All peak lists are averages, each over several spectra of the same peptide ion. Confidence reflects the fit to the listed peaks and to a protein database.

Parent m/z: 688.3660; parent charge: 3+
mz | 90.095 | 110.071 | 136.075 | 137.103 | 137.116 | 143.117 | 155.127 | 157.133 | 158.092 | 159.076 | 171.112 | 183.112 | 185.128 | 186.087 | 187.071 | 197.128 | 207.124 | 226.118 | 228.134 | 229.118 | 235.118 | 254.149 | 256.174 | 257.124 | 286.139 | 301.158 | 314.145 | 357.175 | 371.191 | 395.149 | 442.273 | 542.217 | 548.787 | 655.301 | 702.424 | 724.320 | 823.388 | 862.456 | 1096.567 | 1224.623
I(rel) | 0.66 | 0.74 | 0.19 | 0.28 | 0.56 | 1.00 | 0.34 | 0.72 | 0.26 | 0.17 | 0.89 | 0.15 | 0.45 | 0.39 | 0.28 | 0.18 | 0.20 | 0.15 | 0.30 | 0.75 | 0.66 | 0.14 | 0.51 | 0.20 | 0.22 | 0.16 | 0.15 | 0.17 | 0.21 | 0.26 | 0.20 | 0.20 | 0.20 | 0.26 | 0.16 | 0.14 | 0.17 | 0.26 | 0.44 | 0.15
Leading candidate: VAIDAINAAGAPHC[+57.0215]FLSVTK[+8.0142], probability 0.90
Chemical formula: C85[13C]6H147N23[15N]2O27S
Explained intensity: 51%
Cleavages seen: 8 of 19
From protein: Phospho-2-dehydro-3-deoxyheptonate aldolase, Phe-sensitive (aroG, P0AB91)
Order not fixed by the main ion series: V1-A2, I3-A9, G10-A11, P12-H13, F15-L16, S17-V18
Annotated peaks: 110.07 (imm H) | 137.12 (y1-H2O) | 143.12 (a2) | 155.13 (y1) | 171.11 (b2) | 226.12 (int GAP) | 256.17 (y2) | 257.12 (int NAA) | 314.15 (int NAAG) | 371.19 (int AIDA) | 395.15 (int PHC[+57.0215]) | 442.27 (y4) | 542.22 (int PHC[+57.0215]F) | 548.79 (y9²⁺) | 655.30 (int PHC[+57.0215]FL) | 702.42 (y6) | 862.46 (y7) | 1096.57 (y9) | 1224.62 (y11)

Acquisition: Biological source: Escherichia coli. How were the ions fragmented? By HCD.